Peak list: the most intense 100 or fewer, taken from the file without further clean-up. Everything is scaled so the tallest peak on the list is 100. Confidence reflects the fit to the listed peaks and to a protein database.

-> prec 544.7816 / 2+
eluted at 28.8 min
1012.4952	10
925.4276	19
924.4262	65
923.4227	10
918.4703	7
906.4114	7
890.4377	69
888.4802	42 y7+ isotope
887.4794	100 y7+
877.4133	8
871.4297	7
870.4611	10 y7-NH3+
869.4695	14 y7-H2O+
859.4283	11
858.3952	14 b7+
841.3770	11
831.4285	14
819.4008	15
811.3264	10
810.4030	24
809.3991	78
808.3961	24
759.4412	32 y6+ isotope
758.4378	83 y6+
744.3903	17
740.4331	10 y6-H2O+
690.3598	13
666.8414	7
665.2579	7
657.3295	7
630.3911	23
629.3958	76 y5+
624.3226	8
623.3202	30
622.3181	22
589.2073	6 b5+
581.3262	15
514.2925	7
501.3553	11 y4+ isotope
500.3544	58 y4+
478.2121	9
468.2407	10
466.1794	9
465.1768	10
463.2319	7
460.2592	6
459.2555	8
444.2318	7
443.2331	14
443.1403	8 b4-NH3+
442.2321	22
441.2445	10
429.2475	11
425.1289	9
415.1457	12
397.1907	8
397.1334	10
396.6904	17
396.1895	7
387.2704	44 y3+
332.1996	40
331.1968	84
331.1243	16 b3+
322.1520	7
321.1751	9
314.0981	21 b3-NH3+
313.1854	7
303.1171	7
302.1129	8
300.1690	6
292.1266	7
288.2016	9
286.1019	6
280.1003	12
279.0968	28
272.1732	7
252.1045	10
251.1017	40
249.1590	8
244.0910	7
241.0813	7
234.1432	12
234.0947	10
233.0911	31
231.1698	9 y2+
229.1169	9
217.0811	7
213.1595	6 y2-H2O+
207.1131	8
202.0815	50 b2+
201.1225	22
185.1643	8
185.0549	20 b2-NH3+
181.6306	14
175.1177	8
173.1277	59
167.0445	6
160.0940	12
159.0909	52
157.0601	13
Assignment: SNEEEIRIV, high
Chemical formula: C45H77N13O18 | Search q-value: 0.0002 | Protein match: Nucleoside transporter FUN26 (FUN26, P31381) | Position in protein: 293-301 | Organism: Saccharomyces cerevisiae | Precursor neutral mass: 1087.549 Da | Specificity: one end was not made by the enzyme | Order not shown by the fragments: S1-N2, I8-V9

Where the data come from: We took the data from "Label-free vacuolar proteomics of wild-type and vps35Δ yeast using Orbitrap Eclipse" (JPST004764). The sample originates from Saccharomyces cerevisiae. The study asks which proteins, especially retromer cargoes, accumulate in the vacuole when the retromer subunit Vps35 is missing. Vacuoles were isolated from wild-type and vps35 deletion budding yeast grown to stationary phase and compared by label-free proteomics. The sample: strain: BY4741; material: isolated vacuoles; genotype: vps35 deletion; time: stationary phase. Digestion: trypsin. Tandem mass spectra were obtained on Orbitrap Eclipse by means of HCD fragmentation.